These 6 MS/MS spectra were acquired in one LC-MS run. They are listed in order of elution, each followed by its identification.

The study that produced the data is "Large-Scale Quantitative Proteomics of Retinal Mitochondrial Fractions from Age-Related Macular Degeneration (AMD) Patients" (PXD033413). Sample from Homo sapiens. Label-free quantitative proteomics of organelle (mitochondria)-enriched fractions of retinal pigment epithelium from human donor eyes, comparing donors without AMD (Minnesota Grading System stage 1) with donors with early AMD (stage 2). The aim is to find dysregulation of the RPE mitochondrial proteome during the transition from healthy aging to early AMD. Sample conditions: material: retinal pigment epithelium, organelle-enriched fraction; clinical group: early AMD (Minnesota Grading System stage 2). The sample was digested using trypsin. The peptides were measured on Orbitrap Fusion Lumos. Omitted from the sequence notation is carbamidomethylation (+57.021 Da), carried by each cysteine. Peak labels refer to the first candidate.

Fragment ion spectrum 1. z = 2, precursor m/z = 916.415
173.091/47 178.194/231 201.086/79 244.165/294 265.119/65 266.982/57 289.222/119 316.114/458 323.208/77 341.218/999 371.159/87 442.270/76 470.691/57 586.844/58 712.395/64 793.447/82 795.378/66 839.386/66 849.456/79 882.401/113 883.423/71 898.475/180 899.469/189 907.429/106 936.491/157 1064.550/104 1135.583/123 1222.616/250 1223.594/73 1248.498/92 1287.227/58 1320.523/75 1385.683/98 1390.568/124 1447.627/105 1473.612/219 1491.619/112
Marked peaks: 244.165 (y2); 341.218 (y3); 442.270 (y4); 712.395 (y7); 849.456 (y8); 936.491 (y9); 1064.550 (y10); 1135.583 (y11); 1222.616 (y12); 1385.683 (y13); 201.086 (b2); 316.114 (b3); 1248.498 (b11); 1390.568 (b13); 1491.619 (b14); 323.208 (y3-H2O); 1473.612 (b14-H2O); 173.091 (a2)
Best hit: AEDMYSAQSHQAATPPK (confidence 0.99)

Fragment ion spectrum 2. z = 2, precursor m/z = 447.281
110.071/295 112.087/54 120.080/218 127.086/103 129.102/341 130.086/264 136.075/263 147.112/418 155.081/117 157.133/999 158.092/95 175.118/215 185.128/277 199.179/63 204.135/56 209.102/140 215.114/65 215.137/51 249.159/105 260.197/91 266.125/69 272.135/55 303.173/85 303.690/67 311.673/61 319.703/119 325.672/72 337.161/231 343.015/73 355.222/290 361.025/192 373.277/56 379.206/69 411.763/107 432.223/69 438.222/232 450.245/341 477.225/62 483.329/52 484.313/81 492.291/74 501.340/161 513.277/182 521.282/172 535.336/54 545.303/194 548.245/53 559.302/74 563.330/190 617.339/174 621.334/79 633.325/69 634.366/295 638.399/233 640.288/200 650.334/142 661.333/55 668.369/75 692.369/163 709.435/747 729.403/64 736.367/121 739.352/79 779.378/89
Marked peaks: 147.112 (y1); 260.197 (y2); 373.277 (y3); 501.340 (y4); 638.399 (y5); 319.703 (y5++); 709.435 (y6); 355.222 (y6++); 411.763 (y7++); 185.128 (b2); 521.282 (b5); 634.366 (b6); 129.102 (y1-H2O); 130.086 (y1-NH3); 483.329 (y4-H2O); 484.313 (y4-NH3); 617.339 (b6-NH3); 157.133 (a2); 209.102 (internal-AH); 266.125 (internal-HQ); 337.161 (internal-AHQ); 379.206 (internal-HQL); 450.245 (internal-IAHQ); 492.291 (internal-HQLI); 110.071 (imm. H)
Best hit: AIAHQLIK (confidence 0.99)
Looks chimeric with: QRVEHFLEQR, charge 3, m/z 447.90; its peaks: 175.118 (y1); 513.277 (b4); 545.303 (y4); 650.334 (b5); 692.369 (y5)

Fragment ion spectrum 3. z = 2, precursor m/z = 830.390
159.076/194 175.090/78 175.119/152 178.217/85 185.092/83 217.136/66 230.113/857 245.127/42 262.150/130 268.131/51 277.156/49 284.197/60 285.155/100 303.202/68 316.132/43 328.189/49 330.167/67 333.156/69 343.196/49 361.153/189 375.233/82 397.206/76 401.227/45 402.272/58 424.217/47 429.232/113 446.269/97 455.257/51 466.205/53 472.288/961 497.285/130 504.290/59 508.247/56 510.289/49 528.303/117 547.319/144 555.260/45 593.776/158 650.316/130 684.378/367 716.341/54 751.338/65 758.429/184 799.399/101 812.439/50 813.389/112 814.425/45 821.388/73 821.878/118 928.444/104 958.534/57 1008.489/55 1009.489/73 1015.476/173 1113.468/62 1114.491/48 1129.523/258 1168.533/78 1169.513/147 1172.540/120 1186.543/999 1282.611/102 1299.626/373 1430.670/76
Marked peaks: 175.119 (y1); 262.150 (y2); 375.233 (y3); 446.269 (y4); 547.319 (y5); 684.378 (y6); 799.399 (y7); 928.444 (y8); 1015.476 (y9); 508.247 (y9++); 1129.523 (y10); 1186.543 (y11); 593.776 (y11++); 1299.626 (y12); 650.316 (y12++); 1430.670 (y13); 159.076 (b2); 230.113 (b3); 361.153 (b4); 1113.468 (b11); 245.127 (y2-NH3); 1168.533 (y11-H2O); 1169.513 (y11-NH3); 1282.611 (y12-NH3); 333.156 (a4); 821.388 (p-H2O++); 821.878 (p-NH3++); 285.155 (internal-LGN)
Best hit: SAAMLGNSEDHTALSR (confidence 0.99)

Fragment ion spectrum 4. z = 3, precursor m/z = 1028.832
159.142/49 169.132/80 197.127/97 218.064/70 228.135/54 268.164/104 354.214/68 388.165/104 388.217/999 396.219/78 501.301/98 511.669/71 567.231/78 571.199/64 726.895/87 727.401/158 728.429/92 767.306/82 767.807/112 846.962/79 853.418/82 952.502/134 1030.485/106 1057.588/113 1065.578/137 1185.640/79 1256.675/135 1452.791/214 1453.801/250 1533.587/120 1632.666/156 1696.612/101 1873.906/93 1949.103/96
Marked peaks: 388.217 (y4); 501.301 (y5); 728.429 (y7); 1057.588 (y10); 1185.640 (y11); 1256.675 (y12); 1452.791 (y14); 726.895 (y14++); 567.231 (b11++); 1533.587 (b15); 767.306 (b15++); 1632.666 (b16); 169.132 (internal-VP-CO); 197.127 (internal-VP); 228.135 (internal-VQ); 268.164 (internal-PVA); 396.219 (internal-PVAQ); 767.807 (b15++ M+1); 1453.801 (y14 M+1)
Best hit: LDEDSGKADSDVADDVPVAQETVQVIPGSK (confidence 0.90)

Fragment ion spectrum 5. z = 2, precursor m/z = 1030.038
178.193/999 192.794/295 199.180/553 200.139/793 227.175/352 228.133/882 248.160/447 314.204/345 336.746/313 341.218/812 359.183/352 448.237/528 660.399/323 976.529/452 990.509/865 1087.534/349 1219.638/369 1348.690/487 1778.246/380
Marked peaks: 248.160 (y2); 448.237 (y4); 660.399 (y6); 1219.638 (y11); 1348.690 (y12); 228.133 (b2); 341.218 (b3); 200.139 (a2); 199.180 (internal-LI-CO); 227.175 (internal-LI)
Best hit: NLIEQLEQDKGMVIAETK (confidence 0.90)

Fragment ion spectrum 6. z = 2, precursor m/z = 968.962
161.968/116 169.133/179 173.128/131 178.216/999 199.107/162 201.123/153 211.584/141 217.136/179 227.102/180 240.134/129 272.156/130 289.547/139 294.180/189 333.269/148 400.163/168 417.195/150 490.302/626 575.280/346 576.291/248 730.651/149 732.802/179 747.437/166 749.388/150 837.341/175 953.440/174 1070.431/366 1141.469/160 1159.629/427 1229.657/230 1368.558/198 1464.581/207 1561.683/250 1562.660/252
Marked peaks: 294.180 (y2); 490.302 (y4); 747.437 (y7); 1159.629 (y11); 201.123 (b2); 417.195 (b4); 173.128 (a2)
Best hit: SLDTMDDPDTVGSIPVFK (confidence 0.90)